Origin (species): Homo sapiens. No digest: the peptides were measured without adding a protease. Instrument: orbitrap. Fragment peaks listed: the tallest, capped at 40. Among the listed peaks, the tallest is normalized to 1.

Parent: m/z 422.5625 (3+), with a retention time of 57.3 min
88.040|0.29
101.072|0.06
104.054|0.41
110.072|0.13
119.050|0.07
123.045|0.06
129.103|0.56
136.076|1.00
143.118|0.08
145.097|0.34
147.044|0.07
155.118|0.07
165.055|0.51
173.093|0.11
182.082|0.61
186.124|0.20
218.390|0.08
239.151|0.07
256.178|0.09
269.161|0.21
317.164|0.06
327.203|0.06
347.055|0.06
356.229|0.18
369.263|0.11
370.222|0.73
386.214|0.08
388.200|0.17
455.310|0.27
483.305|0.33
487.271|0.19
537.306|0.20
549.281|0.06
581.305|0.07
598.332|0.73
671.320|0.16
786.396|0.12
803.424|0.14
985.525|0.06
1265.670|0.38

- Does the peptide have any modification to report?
  No, none to report.

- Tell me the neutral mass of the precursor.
  (m/z − 1.00728) × 3 = 1264.666 Da.

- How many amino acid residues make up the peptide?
  A total of 11 residues.

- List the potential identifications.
  - RVNLDMGKAVY (confidence 99%)

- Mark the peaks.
  88.04: Imm-D; 104.05: Imm-M; 136.08: Imm-Y; 182.08: y1; 186.12: int(GK); 239.15: b2-NH3; 256.18: b2; 317.16: int(MGK); 327.20: int(VNL); 356.23: int(GKAV); 370.22: b3; 388.20: int(MGKA); 455.31: a4; 483.31: b4; 537.31: y5; 581.31: b5-NH3; 598.33: b5; 786.40: b7; 985.53: b9; 1265.67: p

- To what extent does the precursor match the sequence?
  The calculated m/z equals 422.5605; accordingly, the error equals +4.6 ppm.

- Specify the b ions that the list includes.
  b2, b3, b4, b5, b7 and b9.

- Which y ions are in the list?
  y1 and y5.

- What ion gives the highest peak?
  The annotation at m/z 136.076 is Imm-Y, which stands for the immonium ion of tyrosine.